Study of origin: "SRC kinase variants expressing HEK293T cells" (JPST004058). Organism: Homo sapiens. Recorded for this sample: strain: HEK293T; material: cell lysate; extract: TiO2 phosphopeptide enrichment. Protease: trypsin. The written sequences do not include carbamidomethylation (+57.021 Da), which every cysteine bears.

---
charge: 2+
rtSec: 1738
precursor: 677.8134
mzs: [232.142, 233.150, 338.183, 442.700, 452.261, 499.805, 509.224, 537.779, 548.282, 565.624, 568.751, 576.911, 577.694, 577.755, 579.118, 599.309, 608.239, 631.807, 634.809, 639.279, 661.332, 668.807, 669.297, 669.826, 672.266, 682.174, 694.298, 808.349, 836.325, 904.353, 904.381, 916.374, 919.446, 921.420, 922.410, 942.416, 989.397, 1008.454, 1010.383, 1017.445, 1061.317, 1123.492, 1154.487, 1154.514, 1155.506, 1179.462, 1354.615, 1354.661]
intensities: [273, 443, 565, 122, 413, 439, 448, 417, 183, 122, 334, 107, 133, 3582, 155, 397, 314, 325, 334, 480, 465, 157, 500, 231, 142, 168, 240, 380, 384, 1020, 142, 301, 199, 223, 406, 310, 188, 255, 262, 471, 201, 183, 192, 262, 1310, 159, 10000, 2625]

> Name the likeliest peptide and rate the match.
SLHLY[+79.9663]NISDGR
Confidence: 0.99

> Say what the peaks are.
y2 (232.142), b3 (338.183), y8++ (509.224), y9-H2O++ (568.751), y9++ (577.755), y6 (661.332), prec-H2O++ (668.807), prec-NH3++ (669.297), b5 (694.298), b6 (808.349), y7 (904.353), b7-NH3 (904.381), b7 (921.420), b8 (1008.454), y8 (1017.445), b9 (1123.492), y9 (1154.487), prec (1354.615)

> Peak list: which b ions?
b3, b5, b6, b7, b8 and b9.